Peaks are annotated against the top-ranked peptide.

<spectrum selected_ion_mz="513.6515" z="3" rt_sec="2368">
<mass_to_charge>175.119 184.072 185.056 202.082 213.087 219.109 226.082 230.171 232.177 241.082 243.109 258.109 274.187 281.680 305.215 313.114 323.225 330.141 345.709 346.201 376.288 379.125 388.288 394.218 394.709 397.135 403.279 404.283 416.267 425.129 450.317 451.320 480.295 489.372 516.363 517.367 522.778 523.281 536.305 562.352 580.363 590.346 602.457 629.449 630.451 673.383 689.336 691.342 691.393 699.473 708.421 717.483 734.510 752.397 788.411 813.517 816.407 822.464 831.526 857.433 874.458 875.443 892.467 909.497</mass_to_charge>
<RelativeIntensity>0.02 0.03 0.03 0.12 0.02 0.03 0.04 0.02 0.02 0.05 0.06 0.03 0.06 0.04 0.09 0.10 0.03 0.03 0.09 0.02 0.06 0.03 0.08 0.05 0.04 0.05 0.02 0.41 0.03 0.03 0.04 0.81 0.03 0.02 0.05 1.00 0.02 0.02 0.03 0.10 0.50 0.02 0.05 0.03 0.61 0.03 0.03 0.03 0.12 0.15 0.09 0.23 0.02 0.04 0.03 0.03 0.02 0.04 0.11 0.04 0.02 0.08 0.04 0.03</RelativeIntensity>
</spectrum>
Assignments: 451.32 [y1 +K[TMTpro]] | 580.36 [y2 +E] | 708.42 [y3 +Q] | 822.46 [y4 +N] | 909.50 [y5 +S] | 404.28 [b1 +[TMTpro]-V] | 517.37 [b2 +L] | 630.45 [b3 +I] | 717.48 [b4 +S] | 831.53 [b5 +N] | 562.35 [y2-H2O] | 281.68 [y2-H2O(2+)] | 691.39 [y3-NH3] | 345.71 [y3-H2O(2+)] | 346.20 [y3-NH3(2+)] | 892.47 [y5-NH3] | 699.47 [b4-H2O] | 813.52 [b5-H2O] | 376.29 [a1] | 489.37 [a2] | 602.46 [a3] | 184.07 [int SN-H2O] | 202.08 [int SN] | 243.11 [int NQ] | 258.11 [int QE] | 330.14 [int SNQ] | 305.22 [tag ion]
Best match: [TMTpro]-VLISNQEK[TMTpro], confident
Formula: C56[13C]14H121N13[15N]4O20
Calculated mass: 1537.9325 Da
Observed mass: 1537.933 Da
Specificity: one end was not made by the enzyme

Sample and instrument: organism=Mus musculus. Recorded for this sample: extract: streptavidin-enriched biotinylated proteins; fraction: fraction 7. The proteins had been digested by trypsin. Fragmentation | HCD.